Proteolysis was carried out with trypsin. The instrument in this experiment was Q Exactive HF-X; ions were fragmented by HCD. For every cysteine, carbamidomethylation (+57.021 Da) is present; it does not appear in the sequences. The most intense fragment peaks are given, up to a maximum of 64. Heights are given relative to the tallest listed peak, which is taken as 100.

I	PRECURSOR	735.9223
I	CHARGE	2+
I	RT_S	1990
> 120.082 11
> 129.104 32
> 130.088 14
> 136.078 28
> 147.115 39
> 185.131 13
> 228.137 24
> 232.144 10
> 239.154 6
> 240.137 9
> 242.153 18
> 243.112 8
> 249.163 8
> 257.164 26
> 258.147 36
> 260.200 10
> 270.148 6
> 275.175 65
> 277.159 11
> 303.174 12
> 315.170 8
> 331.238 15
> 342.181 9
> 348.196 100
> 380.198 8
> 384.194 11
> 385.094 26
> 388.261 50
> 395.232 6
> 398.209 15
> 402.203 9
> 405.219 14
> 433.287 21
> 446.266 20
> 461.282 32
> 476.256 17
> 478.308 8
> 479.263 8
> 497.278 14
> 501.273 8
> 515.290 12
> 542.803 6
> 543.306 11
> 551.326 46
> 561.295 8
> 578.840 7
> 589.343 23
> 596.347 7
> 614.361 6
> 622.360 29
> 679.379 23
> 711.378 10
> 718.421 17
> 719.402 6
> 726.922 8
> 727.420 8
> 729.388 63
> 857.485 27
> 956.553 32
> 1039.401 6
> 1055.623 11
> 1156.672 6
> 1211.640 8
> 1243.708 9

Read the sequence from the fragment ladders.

A precursor at m/z 735.9223 with charge 2+ means a neutral mass of 1469.830 Da.

y ladder from the C-terminus, baseline water + proton = 19.018:
y1 147.115: +128.097 = K
y2 260.200: +113.085 = L/I
y3 331.238: +71.038 = A
y4 446.266: +115.028 = D
y5 561.295: +115.029 = maybe D
y7 729.388: +168.093 = possibly A + P
y8 857.485: +128.097 = K
y9 956.553: +99.068 = V
y10 1055.623: +99.070 = V
y11 1156.672: +101.049 = T
y12 1243.708: +87.036 = S
From the end of the y ladder to the whole peptide (MH+): 227.13 = possibly A + R, or L/I + N, or Q + V

b ions read from the N-terminal end; the starting point is a proton (1.007):
b2 228.137: +227.130 = possibly A + R, or L/I + N, or Q + V
b3 315.170: +87.033 = S
b5 515.290: +200.120 = possibly L/I + S, or T + V
b6 614.361: +99.071 = V
b 1211.640: +597.279 = residues left unassigned
Between the last b ion and the whole peptide (MH+ - H2O): 241.19 = possibly K + L/I

These singly charged ions give only part of the sequence: <gap 227.130>STVVK<gap 168.093><gap 115.029>DALK. L = Leu or Ile.

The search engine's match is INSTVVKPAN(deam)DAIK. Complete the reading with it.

- IN: calculated 227.127, observed 227.130
- PA: calculated 168.090, observed 168.093
- N(deam): calculated 115.027, observed 115.029
The whole peptide comes to 1469.809 Da, against 1469.830 measured.

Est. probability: 0.99
Assigned peaks:
147.115: y1
260.200: y2
331.238: y3
446.266: y4
561.295: y5
729.388: y7
857.485: y8
956.553: y9
1055.623: y10
1156.672: y11
578.840: y11²⁺
1243.708: y12
622.360: y12²⁺
679.379: y13²⁺
228.137: b2
315.170: b3
515.290: b5
614.361: b6
1211.640: b12
129.104: y1-H2O
130.088: y1-NH3
711.378: y7-H2O
398.209: b4-H2O
497.278: b5-H2O
596.347: b6-H2O
726.922: precursor-H2O²⁺
402.203: int(NSTV)
727.420: precursor-H2O²⁺+i